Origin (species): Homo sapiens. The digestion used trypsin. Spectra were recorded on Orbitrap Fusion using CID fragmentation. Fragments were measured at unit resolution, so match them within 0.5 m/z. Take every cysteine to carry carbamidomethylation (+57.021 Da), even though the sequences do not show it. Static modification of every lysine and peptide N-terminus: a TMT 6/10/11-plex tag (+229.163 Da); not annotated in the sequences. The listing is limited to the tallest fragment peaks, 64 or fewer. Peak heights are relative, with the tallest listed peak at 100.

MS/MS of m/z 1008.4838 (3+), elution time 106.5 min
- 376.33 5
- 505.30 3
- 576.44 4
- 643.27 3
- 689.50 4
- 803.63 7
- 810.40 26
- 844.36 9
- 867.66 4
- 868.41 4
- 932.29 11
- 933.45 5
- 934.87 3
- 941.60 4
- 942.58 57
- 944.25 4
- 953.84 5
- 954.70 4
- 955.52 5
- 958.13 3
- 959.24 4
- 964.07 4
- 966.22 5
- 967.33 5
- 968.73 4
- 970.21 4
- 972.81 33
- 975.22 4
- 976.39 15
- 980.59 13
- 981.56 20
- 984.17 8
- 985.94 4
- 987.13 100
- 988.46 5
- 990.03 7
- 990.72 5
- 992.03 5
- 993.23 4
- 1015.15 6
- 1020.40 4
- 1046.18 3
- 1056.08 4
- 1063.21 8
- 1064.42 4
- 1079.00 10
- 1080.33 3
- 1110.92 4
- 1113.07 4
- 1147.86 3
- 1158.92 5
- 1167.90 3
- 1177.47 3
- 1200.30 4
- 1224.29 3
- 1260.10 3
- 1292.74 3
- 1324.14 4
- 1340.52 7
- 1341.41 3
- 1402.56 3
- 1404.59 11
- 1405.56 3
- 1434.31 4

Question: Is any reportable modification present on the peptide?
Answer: Yes. The peptide carries the following: oxidation on M1.

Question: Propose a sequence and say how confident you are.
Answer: M[Oxidation]ENSPQFPIDGCTTHMENLAEK
Confidence: 99%
Other contenders: none close

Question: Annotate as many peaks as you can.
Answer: 376.33 y1, 505.30 y2, 576.44 y3, 810.40 y12^2+, 932.29 b6 or y6, 972.81 y15^2+, 980.59 b15^2+, 1063.21 y7, 1167.90 b18^2+, 1324.14 y21^2+, 1402.56 y10, 1404.59 b10, 1405.56 b10 M+1